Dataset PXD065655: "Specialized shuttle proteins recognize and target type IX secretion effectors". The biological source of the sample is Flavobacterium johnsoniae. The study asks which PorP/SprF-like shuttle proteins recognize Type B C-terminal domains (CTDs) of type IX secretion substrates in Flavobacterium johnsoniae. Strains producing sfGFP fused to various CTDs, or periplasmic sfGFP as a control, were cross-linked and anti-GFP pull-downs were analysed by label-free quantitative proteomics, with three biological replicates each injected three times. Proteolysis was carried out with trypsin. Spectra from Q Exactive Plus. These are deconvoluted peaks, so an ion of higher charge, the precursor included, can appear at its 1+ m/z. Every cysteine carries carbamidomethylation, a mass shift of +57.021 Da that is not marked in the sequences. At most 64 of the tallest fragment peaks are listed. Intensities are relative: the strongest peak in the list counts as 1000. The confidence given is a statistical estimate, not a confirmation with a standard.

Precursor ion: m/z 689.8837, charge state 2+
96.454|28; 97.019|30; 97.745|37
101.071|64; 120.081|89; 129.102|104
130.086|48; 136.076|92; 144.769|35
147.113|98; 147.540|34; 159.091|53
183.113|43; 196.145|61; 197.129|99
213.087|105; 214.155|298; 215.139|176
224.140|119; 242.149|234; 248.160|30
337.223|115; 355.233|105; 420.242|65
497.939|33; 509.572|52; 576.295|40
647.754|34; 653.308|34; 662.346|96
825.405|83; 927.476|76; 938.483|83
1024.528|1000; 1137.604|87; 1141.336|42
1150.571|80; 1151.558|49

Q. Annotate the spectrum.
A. y1 147.113 | y2 248.160 | y4 420.242 | y9 927.476 | y10 1024.528 | y11 1137.604 | b2 242.149 | b3 355.233 | y1-H2O 129.102 | y1-NH3 130.086 | b2-H2O 224.140 | b3-H2O 337.223 | a1 101.071 | a2 214.155 | internal IT-H2O 197.129 | internal IT 215.139 | immonium Y 136.076

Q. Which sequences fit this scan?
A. QILPGSYSITATK, near certain, 99%

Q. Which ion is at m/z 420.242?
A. mz=420.242; ion=y4; description=the last 4 residues (TATK), charge 1+

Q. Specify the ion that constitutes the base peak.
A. Peak at m/z 1024.528, assigned y10: the last 10 residues (PGSYSITATK), charge 1+.

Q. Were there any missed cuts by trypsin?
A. None present.